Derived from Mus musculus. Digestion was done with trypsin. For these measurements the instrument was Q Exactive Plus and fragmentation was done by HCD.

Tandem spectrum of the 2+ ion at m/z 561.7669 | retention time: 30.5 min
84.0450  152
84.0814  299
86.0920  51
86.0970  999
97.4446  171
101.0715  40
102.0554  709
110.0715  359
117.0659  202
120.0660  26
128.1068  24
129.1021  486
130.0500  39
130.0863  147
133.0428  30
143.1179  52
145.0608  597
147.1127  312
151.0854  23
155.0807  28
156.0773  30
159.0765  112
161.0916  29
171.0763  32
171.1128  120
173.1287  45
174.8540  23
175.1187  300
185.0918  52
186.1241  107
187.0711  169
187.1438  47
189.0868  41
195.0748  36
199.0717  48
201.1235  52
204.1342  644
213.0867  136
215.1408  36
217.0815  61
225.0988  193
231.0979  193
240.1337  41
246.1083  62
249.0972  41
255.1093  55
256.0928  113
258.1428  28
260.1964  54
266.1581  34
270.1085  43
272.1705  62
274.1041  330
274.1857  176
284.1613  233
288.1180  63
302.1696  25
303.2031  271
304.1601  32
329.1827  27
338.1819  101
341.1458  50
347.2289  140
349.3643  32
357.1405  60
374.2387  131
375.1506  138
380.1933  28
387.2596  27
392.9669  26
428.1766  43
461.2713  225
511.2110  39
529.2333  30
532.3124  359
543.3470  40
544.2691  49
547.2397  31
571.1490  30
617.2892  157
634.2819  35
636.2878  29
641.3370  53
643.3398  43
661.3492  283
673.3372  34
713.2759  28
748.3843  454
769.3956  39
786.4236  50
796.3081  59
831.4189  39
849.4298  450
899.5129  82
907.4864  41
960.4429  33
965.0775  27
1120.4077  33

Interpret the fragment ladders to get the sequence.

The precursor at m/z 561.7669, charge 2+, has a neutral mass of 1121.519 Da.

y series, reading in from the C-terminus, initial value water plus a proton (19.018):
y1 147.1127: +128.0949 = K
y2 204.1342: +57.0215 = G
y3 303.2031: +99.0689 = V
y4 374.2387: +71.0356 = A
y5 461.2713: +87.0326 = S
y6 532.3124: +71.0411 = A
y7 661.3492: +129.0368 = possibly E
y8 748.3843: +87.0351 = S
y9 849.4298: +101.0455 = T
Remaining mass between the last y ion and MH+: 273.10 = maybe C(+57.02) + L/I, or S + W; order not shown

b series (read from the N-terminus; start 1.007, a proton):
b2 145.0608: +144.0535 = maybe G + S; order not shown
b3 274.1041: +129.0433 = E
b4 375.1506: +101.0465 = T

So far the sequence reads <144.0535>ETS<129.0368>ASAVGK, with masses in place of the unread parts.

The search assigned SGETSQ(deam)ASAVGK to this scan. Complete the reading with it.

The gap of 144.0535 is SG, calculated 144.053.
The gap of 129.0368 is Q(deam), calculated 129.043.
Peptide mass: 1121.520 Da (calculated).

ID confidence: confident
Annotated peaks: 102.0554 imm. E, 204.1342 y2, 145.0608 b2, 129.1021 y1-18, 748.3843 y8, 849.4298 y9, 532.3124 y6, 274.1041 b3, 147.1127 y1, 84.0814 imm. K-17, 661.3492 y7, 303.2031 y3, 461.2713 y5, 117.0659 a2, 84.0450 imm. E-18, 130.0863 y1-17, 375.1506 b4, 374.2387 y4, 256.0928 b3-18, 186.1241 y2-18, 288.1180 internal GET, 246.1083 a3, 357.1405 b4-18, 643.3398 y7-18, 270.1085 internal GET-18, 831.4189 y9-18, 258.1428 y6-17(2+), 329.1827 internal ASAV